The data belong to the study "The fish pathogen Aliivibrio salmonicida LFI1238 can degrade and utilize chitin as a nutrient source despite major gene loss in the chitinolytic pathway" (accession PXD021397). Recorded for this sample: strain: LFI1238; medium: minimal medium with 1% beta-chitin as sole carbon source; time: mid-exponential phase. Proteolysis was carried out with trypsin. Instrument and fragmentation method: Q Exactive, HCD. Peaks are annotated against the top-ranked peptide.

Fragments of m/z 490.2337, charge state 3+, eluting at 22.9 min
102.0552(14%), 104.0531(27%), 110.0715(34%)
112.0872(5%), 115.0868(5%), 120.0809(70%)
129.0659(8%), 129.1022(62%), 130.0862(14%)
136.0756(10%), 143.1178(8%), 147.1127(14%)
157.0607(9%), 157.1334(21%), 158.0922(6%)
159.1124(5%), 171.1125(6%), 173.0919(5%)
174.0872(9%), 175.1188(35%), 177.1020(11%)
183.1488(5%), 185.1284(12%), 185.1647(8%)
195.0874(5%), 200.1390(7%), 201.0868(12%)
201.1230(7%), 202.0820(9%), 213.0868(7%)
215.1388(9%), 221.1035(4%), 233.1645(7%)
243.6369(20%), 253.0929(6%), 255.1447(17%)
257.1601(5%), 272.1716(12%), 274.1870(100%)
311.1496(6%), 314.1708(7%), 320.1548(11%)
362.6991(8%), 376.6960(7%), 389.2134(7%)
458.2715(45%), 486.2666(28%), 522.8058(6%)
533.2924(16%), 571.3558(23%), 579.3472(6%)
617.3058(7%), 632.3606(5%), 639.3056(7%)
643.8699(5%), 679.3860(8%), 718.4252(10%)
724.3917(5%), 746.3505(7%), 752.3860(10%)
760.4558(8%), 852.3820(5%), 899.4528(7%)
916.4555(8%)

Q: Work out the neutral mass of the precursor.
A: In daltons, 1467.679, from (m/z − 1.00728) × 3.

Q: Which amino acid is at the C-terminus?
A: Arginine (R)

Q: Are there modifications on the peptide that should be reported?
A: Negative.

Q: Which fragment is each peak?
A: 175.1188 y(1), 274.1870 y(2), 389.2134 y(3), 486.2666 y(4), 243.6369 y(4)^2, 617.3058 y(5), 746.3505 y(6), 916.4555 y(8), 202.0820 b(2), 852.3820 b(8), 158.0922 y(1)-NH3, 257.1601 y(2)-NH3, 174.0872 a(2), 102.0552 immonium E, 104.0531 immonium M, 110.0715 immonium H, 112.0872 immonium R-NH3

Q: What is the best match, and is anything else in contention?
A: NSVDHGIEMPDVR
Probability correct: 99%
Further peaks fit a co-eluting peptide: M[Oxidation]HRPTLFISVPR, charge 3, m/z 490.61; its peaks: 272.1716 y(2), 458.2715 y(4), 571.3558 y(5), 639.3056 b(5), 718.4252 y(6), 752.3860 b(6), 899.4528 b(7)